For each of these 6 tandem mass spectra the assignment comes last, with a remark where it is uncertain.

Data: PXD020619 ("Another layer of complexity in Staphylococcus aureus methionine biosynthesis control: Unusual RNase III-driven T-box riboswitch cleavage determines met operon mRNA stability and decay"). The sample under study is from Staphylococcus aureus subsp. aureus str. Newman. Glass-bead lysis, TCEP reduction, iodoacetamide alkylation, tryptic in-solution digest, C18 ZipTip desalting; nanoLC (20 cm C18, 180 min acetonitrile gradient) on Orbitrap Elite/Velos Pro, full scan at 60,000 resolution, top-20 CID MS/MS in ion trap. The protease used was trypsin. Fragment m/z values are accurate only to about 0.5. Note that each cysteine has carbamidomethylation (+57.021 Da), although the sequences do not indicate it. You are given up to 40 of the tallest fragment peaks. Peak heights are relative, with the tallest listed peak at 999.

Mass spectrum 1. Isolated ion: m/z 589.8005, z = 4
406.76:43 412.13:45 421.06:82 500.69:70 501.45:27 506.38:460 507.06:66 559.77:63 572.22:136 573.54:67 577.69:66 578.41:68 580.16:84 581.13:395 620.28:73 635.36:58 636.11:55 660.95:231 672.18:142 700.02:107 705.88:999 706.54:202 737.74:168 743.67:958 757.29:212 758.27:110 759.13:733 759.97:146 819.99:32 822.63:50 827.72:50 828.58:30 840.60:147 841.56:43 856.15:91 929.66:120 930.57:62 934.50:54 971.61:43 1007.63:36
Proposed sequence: KLTGVFGHPVSDRENSMTAGPR - 99%
Modifications: none | Elemental formula: C100H162N32O32S | Error: -1.0 ppm | Cleavages seen: 9 of 21
Matched peaks:
406.76 43 ?
412.13 45 ?
421.06 82 b_8²⁺
500.69 70 ?
501.45 27 ?
506.38 460 y_14³⁺
507.06 66 ?
559.77 63 y_10²⁺
572.22 136 ?
573.54 67 ?
577.69 66 ?
578.41 68 ?
580.16 84 ?
581.13 395 ?
620.28 73 ?
635.36 58 ?
636.11 55 ?
660.95 231 y_12²⁺
672.18 142 y_19³⁺
700.02 107 ?
705.88 999 y_20³⁺
706.54 202 ?
737.74 168 ?
743.67 958 y_21³⁺
757.29 212 ?
758.27 110 ?
759.13 733 y_14²⁺
759.97 146 ?
819.99 32 ?
822.63 50 ?
827.72 50 y_15²⁺
828.58 30 ?
840.60 147 b_8
841.56 43 b_8 isotope
856.15 91 y_16²⁺
929.66 120 y_17²⁺
930.57 62 ?
934.50 54 ?
971.61 43 ?
1007.63 36 y_19²⁺

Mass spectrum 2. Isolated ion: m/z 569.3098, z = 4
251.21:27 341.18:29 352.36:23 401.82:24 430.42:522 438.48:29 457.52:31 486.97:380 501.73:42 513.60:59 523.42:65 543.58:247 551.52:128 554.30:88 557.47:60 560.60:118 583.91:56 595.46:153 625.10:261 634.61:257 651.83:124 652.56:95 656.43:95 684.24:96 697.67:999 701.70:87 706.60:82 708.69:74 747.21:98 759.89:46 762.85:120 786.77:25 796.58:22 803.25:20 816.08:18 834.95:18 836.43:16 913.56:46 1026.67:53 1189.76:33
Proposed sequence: ALNQNDKELYILGVSDRIGR - 99%
Modifications: none | Elemental formula: C98H164N30O32 | Error: -1.2 ppm | Cleavages seen: 10 of 19
Matched peaks:
251.21 27 y_4²⁺
341.18 29 ?
352.36 23 y_6²⁺
401.82 24 y_7²⁺
430.42 522 y_8²⁺
438.48 29 ?
457.52 31 b_8²⁺
486.97 380 y_9²⁺
501.73 42 ?
513.60 59 ?
523.42 65 b_5-H2O
543.58 247 y_10²⁺
551.52 128 ?
554.30 88 ?
557.47 60 ?
560.60 118 ?
583.91 56 ?
595.46 153 b_10²⁺
625.10 261 y_11²⁺
634.61 257 ?
651.83 124 b_11²⁺
652.56 95 ?
656.43 95 b_6
684.24 96 ?
697.67 999 y_18³⁺
701.70 87 ?
706.60 82 ?
708.69 74 b_12²⁺
747.21 98 ?
759.89 46 ?
762.85 120 ?
786.77 25 b_14²⁺
796.58 22 ?
803.25 20 ?
816.08 18 ?
834.95 18 ?
836.43 16 ?
913.56 46 b_8
1026.67 53 b_9
1189.76 33 b_10

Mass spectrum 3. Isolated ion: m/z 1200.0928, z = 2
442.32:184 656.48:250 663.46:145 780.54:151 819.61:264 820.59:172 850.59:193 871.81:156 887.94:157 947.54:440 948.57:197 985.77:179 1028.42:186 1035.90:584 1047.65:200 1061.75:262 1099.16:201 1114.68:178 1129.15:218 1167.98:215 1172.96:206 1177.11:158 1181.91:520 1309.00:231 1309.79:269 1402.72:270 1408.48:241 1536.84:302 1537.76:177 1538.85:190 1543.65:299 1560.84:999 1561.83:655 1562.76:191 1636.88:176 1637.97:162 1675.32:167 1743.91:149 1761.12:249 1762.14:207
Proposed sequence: no confident match

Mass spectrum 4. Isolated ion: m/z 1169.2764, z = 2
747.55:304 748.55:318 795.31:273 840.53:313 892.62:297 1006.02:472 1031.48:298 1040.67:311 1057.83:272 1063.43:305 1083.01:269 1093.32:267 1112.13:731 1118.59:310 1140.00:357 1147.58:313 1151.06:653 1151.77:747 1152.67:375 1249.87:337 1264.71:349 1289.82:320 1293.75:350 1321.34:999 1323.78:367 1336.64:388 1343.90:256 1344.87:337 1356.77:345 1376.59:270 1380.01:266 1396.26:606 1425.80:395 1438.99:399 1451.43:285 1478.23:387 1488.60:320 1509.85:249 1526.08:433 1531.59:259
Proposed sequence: no peptide assigned

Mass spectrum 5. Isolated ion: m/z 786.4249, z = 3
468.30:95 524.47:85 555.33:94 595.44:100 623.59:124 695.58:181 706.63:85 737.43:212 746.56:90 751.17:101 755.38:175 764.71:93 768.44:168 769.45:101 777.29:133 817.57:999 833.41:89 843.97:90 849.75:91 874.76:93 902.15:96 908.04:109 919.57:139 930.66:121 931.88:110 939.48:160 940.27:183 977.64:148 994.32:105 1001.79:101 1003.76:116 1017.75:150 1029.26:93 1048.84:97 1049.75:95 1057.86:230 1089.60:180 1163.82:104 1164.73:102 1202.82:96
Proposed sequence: no peptide assigned

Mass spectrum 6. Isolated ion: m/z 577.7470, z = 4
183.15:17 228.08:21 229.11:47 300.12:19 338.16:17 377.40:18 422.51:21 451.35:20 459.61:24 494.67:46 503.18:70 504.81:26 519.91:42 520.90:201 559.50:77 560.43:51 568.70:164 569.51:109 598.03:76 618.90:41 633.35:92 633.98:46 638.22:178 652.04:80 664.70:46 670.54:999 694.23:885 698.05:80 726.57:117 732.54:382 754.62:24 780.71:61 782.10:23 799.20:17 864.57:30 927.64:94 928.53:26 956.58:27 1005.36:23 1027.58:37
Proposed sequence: IDAPDAEDMQFKGHDDDSSSK - 95%
Modifications: none | Elemental formula: C94H142N26O40S | Error: -0.4 ppm | Cleavages seen: 6 of 20
Matched peaks:
183.15 17 ?
228.08 21 ?
229.11 47 b_2
300.12 19 b_3
338.16 17 ?
377.40 18 ?
422.51 21 ?
451.35 20 ?
459.61 24 ?
494.67 46 y_13³⁺
503.18 70 ?
504.81 26 ?
519.91 42 ?
520.90 201 ?
559.50 77 ?
560.43 51 ?
568.70 164 ?
569.51 109 ?
598.03 76 ?
618.90 41 ?
633.35 92 ?
633.98 46 ?
638.22 178 y_6
652.04 80 ?
664.70 46 ?
670.54 999 y_18³⁺
694.23 885 y_19³⁺ or b_7-H2O
698.05 80 ?
726.57 117 y_20-H2O³⁺
732.54 382 y_20³⁺
754.62 24 ?
780.71 61 ?
782.10 23 ?
799.20 17 ?
864.57 30 ?
927.64 94 ?
928.53 26 ?
956.58 27 y_17²⁺
1005.36 23 ?
1027.58 37 ?